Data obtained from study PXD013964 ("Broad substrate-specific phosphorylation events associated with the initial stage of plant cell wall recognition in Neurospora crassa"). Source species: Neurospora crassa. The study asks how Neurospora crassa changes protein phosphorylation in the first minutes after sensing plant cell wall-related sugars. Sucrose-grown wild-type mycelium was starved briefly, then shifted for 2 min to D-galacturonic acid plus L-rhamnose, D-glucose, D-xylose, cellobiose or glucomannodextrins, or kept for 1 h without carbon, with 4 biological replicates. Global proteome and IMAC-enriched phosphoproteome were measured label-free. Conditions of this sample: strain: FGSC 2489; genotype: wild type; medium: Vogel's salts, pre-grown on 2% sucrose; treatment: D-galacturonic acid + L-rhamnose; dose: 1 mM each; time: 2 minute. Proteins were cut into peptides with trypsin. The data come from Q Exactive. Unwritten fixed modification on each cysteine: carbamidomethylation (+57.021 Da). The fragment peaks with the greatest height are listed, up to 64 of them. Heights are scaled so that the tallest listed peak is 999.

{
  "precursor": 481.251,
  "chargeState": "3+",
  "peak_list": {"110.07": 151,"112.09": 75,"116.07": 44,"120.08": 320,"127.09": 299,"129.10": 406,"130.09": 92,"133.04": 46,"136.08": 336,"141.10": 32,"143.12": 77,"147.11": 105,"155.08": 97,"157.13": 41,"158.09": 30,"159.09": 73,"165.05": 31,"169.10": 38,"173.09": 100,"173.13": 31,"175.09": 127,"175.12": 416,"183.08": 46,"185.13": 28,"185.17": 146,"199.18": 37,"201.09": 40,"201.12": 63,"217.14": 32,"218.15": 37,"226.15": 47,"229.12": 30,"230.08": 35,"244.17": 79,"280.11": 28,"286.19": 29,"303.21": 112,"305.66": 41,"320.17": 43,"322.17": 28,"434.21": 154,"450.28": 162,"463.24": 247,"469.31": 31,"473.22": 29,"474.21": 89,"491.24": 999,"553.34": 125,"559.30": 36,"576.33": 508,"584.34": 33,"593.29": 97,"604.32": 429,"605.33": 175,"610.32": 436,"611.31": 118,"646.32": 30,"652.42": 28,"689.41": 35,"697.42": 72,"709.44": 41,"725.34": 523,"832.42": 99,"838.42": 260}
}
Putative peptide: RYNGIIDCFKR (very high)
Modifications: only the fixed ones
Calculated mass: 1440.7296 Da
Explained intensity: 65%
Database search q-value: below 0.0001
Taxon: Neurospora crassa
Observed mass: 1440.731 Da
Order not shown by the fragments: R1-Y2
Peak annotations:
112.09 Imm-R-NH3
120.08 Imm-F
133.04 Imm-C(cam)
136.08 Imm-Y
158.09 y1-NH3
175.12 y1
201.12 internal ID-CO
229.12 internal ID
286.19 y2-NH3
303.21 y2
305.66 y4++
320.17 b2
434.21 b3
450.28 y3
463.24 a4
473.22 b4-H2O
474.21 b4-NH3
491.24 b4
576.33 a5
593.29 y4-NH3
604.32 b5
610.32 y4
725.34 y5
832.42 b7
838.42 y6